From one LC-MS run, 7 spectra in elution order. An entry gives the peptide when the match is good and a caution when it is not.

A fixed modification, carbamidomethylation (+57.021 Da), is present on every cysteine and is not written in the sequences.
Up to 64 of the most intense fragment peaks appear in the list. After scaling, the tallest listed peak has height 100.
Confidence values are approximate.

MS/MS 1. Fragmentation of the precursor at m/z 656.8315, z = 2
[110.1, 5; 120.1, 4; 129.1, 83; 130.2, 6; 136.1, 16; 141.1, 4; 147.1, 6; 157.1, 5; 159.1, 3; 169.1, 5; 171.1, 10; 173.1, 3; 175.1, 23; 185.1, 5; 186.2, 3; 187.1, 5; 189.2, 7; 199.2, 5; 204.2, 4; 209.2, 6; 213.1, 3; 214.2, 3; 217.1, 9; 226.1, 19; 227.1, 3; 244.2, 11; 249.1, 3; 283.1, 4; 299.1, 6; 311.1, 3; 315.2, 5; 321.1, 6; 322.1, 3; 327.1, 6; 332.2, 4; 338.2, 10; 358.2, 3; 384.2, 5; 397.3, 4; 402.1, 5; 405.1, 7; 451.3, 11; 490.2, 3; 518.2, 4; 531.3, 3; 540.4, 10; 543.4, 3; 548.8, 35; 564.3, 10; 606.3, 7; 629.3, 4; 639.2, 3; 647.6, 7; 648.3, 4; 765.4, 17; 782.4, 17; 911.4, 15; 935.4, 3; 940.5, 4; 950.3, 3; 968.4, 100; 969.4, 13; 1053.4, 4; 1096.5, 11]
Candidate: TDKGEW(diox)LLYR, 90%
Mods: dioxidation on W6
Formula: C59H89N15O19
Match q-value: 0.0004
Fragment assignments:
  175.1 y(1)
  338.2 y(2)
  451.3 y(3)
  564.3 y(4)
  782.4 y(5)
  911.4 y(6)
  968.4 y(7)
  1096.5 y(8)
  548.8 y(8)^2
  606.3 y(9)^2
  217.1 b(2)
  402.1 b(4)
  531.3 b(5)
  157.1 y(1)-H2O
  321.1 y(2)-NH3
  765.4 y(5)-NH3
  199.2 b(2)-H2O
  327.1 b(3)-H2O
  384.2 b(4)-H2O
  189.2 a(2)
  136.1 Imm-Y
  969.4 y(7) 13C

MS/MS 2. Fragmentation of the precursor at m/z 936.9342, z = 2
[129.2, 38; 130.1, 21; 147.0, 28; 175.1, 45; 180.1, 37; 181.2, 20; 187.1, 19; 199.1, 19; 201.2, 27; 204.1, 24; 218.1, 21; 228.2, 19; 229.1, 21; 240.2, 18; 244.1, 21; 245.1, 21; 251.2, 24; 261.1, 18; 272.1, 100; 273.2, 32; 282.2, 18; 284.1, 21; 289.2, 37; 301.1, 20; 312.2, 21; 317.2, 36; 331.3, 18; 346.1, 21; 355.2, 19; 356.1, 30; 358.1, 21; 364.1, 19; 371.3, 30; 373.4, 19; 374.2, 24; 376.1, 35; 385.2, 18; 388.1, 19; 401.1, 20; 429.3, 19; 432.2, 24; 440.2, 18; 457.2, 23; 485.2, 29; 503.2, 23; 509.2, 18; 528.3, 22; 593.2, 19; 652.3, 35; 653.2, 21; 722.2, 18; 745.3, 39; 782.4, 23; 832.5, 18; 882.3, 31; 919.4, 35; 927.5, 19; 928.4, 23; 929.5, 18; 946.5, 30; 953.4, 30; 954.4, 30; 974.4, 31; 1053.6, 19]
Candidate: DLM(ox)GCQVVTAEGYDLGK selected as M+1, 99%
Mods: oxidation on M3
Formula: C78H126N20O29S2
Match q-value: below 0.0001
Fragment assignments:
  147.0 y(1)
  204.1 y(2)
  317.2 y(3)
  432.2 y(4)
  652.3 y(6)
  953.4 y(9)
  229.1 b(2)
  376.1 b(3)
  593.2 b(5)
  919.4 b(8)
  187.1 y(2)-NH3
  358.1 b(3)-H2O
  927.5 p-H2O^2

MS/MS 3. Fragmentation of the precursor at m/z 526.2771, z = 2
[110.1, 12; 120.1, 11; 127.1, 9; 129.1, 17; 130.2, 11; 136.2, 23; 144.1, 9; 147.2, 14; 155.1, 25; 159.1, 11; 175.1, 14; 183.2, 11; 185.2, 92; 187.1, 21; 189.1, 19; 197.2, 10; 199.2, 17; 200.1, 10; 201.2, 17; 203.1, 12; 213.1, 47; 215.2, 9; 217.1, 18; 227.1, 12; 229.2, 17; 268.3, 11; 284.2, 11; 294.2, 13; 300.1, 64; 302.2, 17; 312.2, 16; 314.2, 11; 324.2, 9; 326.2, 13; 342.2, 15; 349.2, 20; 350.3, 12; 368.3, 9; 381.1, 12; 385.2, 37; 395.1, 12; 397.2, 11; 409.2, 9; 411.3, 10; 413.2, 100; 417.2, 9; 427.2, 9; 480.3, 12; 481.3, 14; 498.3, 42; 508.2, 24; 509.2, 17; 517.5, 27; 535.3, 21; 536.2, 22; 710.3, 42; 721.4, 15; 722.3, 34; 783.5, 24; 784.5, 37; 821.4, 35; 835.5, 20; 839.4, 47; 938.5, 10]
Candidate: LVEPEW(kyn)FK, 45%
Fragment assignments:
  147.2 y(1)
  294.2 y(2)
  710.3 y(5)
  839.4 y(6)
  938.5 y(7)
  213.1 b(2)
  342.2 b(3)
  129.1 y(1)-H2O
  324.2 b(3)-H2O
  185.2 a(2)
  314.2 a(3)
  517.5 p-H2O^2
  120.1 Imm-F

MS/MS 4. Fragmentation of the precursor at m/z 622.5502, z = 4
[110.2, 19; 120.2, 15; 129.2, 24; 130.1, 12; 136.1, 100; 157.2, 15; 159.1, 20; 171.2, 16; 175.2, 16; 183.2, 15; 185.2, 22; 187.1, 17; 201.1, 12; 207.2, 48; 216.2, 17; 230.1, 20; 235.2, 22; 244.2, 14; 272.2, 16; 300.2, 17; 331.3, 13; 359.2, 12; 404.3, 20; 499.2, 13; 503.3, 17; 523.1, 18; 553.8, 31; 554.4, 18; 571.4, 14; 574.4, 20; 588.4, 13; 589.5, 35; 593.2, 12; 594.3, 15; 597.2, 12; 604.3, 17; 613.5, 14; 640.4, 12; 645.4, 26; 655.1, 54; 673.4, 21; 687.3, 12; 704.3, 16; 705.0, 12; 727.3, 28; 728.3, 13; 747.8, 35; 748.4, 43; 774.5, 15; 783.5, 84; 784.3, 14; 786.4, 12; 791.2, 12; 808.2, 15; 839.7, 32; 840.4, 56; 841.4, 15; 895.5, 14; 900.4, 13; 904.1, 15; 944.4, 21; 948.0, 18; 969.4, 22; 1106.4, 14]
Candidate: YADNESQLASVMAHEISHVTQR selected as M+1, 99%
Mods: none
Formula: C104H164N32O37S
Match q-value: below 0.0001
Fragment assignments:
  175.2 y(1)
  404.3 y(3)
  503.3 y(4)
  640.4 y(5)
  727.3 y(6)
  840.4 y(7)
  969.4 y(8)
  1106.4 y(9)
  553.8 y(9)^2
  655.1 y(11)^2
  704.3 y(12)^2
  747.8 y(13)^2
  499.2 y(13)^3
  783.5 y(14)^2
  839.7 y(15)^2
  904.1 y(16)^2
  235.2 b(2)
  593.2 b(5)
  808.2 b(7)
  791.2 b(7)-NH3
  207.2 a(2)
  589.5 y(10)^2 or b(11)^2
  110.2 Imm-H
  136.1 Imm-Y
  728.3 y(6) 13C
  841.4 y(7) 13C

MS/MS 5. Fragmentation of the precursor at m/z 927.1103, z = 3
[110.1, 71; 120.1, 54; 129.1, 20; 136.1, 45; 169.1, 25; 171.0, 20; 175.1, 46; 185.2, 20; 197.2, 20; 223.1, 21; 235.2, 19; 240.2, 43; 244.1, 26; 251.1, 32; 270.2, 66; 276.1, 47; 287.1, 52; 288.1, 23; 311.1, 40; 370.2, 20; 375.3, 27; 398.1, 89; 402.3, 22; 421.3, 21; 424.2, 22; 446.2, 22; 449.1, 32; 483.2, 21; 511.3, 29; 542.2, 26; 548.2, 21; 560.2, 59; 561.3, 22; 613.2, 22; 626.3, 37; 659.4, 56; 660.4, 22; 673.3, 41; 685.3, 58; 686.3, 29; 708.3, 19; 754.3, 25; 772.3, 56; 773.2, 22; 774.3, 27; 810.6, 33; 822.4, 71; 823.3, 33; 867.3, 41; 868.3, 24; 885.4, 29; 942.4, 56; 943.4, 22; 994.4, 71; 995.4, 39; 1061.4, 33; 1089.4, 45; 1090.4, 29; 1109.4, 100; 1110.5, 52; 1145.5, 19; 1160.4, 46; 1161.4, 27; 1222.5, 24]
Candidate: FD(-h2o)GFVHSIGFAPGDQLDGDYVNAVTR, 80%
Fragment assignments:
  175.1 y(1)
  276.1 y(2)
  375.3 y(3)
  446.2 y(4)
  560.2 y(5)
  659.4 y(6)
  822.4 y(7)
  994.4 y(9)
  1109.4 y(10)
  1222.5 y(11)
  810.6 y(15)^2
  449.1 b(4)
  548.2 b(5)
  685.3 b(6)
  772.3 b(7)
  885.4 b(8)
  942.4 b(9)
  1089.4 b(10)
  1160.4 b(11)
  542.2 y(5)-H2O
  754.3 b(7)-H2O
  867.3 b(8)-H2O
  1061.4 b(20)^2 or a(10)
  110.1 Imm-H
  120.1 Imm-F
  136.1 Imm-Y
  561.3 y(5) 13C
  660.4 y(6) 13C
  686.3 b(6) 13C
  773.2 b(7) 13C
  823.3 y(7) 13C
  868.3 b(8)-H2O 13C
  943.4 b(9) 13C
  995.4 y(9) 13C
  1090.4 b(10) 13C
  1161.4 b(11) 13C

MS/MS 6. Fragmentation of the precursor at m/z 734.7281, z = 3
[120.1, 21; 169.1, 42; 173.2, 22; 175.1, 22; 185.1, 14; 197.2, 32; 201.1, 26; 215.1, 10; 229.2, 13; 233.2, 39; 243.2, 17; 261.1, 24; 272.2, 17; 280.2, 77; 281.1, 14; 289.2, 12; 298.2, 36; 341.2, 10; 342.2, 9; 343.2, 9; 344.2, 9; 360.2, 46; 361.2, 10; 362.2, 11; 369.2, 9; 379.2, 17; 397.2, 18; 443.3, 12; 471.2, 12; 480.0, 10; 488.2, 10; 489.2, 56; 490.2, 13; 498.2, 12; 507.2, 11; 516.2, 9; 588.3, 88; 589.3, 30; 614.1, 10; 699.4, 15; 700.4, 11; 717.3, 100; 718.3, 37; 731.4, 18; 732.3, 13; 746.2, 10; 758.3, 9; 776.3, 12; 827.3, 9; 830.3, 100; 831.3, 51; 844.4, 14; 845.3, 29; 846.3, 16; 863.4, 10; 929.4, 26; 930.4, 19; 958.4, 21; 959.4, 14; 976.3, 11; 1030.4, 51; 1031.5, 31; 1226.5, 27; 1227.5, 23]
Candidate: IFTE(me)DGVSIPVTVIEVEANR, 75%; alternatively IFTED(me)GVSIPVTVIEVEANR, 5%
Fragment assignments (best match):
  175.1 y(1)
  289.2 y(2)
  360.2 y(3)
  489.2 y(4)
  588.3 y(5)
  717.3 y(6)
  830.3 y(7)
  929.4 y(8)
  1030.4 y(9)
  1226.5 y(11)
  614.1 y(11)^2
  261.1 b(2)
  362.2 b(3)
  776.3 b(7)
  863.4 b(8)
  976.3 b(9)
  272.2 y(2)-NH3
  471.2 y(4)-H2O
  699.4 y(6)-H2O
  758.3 b(7)-H2O
  845.3 b(8)-H2O
  958.4 b(9)-H2O
  233.2 a(2)
  120.1 Imm-F
  361.2 y(3) 13C
  490.2 y(4) 13C
  589.3 y(5) 13C
  718.3 y(6) 13C
  831.3 y(7) 13C
  846.3 b(8)-H2O 13C
  930.4 y(8) 13C
  959.4 b(9)-H2O 13C
  1031.5 y(9) 13C
  1227.5 y(11) 13C

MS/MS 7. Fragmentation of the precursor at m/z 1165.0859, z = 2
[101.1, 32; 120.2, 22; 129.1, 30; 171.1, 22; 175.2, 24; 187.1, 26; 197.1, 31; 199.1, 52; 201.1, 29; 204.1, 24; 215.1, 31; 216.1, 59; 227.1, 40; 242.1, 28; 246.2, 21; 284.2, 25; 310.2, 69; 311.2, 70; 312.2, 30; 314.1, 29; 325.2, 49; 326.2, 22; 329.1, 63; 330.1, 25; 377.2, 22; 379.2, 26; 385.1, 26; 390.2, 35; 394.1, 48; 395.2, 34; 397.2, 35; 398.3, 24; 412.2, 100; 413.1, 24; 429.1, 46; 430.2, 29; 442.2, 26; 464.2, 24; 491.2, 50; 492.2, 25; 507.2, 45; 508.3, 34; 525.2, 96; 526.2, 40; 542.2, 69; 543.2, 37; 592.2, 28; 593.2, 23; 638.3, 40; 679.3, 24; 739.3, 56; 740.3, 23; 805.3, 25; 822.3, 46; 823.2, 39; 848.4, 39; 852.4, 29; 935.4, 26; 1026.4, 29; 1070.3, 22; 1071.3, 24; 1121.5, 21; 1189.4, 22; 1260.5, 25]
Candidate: LSQLTIPESDYFIW(diox)ITGEGK, 40%
Fragment assignments:
  204.1 y(2)
  390.2 y(4)
  491.2 y(5)
  822.3 y(7)
  935.4 y(8)
  201.1 b(2)
  329.1 b(3)
  442.2 b(4)
  129.1 y(1)-H2O
  187.1 y(2)-NH3
  805.3 y(7)-NH3
  311.2 b(3)-H2O
  525.2 b(5)-H2O
  638.3 b(6)-H2O
  120.2 Imm-F
  526.2 b(5)-H2O 13C

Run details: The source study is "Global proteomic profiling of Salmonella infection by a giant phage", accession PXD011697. The sample was obtained from Salmonella phage SPN3US. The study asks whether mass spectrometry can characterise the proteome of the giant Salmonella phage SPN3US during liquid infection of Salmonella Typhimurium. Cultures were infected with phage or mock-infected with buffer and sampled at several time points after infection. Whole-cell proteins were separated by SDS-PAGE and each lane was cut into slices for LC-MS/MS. Conditions of this sample: material: cells; medium: M9CA medium with glucose. Protease: trypsin. Run on Orbitrap Fusion Lumos. Fragments were measured at unit resolution, so match them within 0.5 m/z.